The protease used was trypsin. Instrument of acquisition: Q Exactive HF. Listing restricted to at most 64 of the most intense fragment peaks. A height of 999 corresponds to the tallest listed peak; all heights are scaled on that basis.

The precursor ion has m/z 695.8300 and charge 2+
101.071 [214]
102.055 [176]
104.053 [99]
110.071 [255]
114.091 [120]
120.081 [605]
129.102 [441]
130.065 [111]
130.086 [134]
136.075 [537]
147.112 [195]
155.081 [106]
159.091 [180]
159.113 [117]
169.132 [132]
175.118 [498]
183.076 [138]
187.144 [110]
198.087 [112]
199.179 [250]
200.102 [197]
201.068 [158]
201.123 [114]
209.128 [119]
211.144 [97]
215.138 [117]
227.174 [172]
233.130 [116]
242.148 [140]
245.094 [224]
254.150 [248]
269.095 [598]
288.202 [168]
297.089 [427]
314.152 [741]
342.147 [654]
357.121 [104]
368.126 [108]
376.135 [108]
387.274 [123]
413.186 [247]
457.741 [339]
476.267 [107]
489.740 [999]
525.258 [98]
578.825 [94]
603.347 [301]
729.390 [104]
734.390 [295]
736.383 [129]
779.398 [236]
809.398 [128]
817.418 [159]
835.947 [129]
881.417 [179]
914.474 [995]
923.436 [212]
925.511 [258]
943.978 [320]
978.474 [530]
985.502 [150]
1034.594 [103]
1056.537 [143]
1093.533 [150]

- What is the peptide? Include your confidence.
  {"C[+125.0477]LAPM[+15.9949]MSEVIR": "95%", "C[+125.0477]LAPMM[+15.9949]SEVIR": "5%"}
These differ only in where the modification sits.

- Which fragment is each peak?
  489.740: y8²⁺
914.474: y8-CH4SO
314.152: a2
342.147: b2
978.474: y8
175.118: y1
457.741: y8-CH4SO²⁺
603.347: y5
734.390: y6
413.186: b3
881.417: y7
102.055: Imm-E
288.202: y2
817.418: y7-CH4SO
201.068: a1
387.274: y3
376.135: internal-PM[+15.9949]M
104.053: Imm-M
525.258: y9²⁺

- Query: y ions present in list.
  y1, y2, y3, y5, y6, y7, y8 and y9.

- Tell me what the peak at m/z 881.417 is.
  The m/z 881.417 peak is y7, meaning the last 7 residues (MMSEVIR), charge 1+.